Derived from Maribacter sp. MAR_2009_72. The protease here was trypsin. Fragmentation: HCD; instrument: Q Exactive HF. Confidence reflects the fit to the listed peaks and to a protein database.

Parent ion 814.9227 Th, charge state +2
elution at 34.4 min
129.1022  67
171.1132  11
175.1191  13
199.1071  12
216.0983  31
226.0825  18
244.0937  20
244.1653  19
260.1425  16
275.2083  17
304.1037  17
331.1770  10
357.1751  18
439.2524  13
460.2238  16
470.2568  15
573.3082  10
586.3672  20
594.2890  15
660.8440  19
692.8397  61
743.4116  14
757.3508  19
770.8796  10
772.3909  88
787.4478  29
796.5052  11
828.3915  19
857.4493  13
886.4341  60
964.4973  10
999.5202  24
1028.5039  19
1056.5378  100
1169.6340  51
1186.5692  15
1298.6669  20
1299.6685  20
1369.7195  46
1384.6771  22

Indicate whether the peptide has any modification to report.
Negative.

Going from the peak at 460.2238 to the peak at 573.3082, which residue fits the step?
Peak-to-peak difference 113.0844; matches leucine or isoleucine (L/I), residue mass 113.0841.

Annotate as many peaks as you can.
y1 +R = 175.1191, y7 = 772.3909, y8 +N = 886.4341, y9 +I = 999.5202, y10 +G = 1056.5378, y11 +L = 1169.6340, y12 +E = 1298.6669, y13 +A = 1369.7195, b2 +MK = 260.1425, b3 +A = 331.1770, b4 +E = 460.2238, b5 +L = 573.3082, b7 +GI = 743.4116, b8 +N = 857.4493, internal LG = 171.1132, internal EQV = 357.1751, y12 isotope = 1299.6685

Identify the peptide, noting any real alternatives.
MKAELGINPGSEQVR
Reliability: confident, 99%

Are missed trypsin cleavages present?
Uncut after K2; total 1.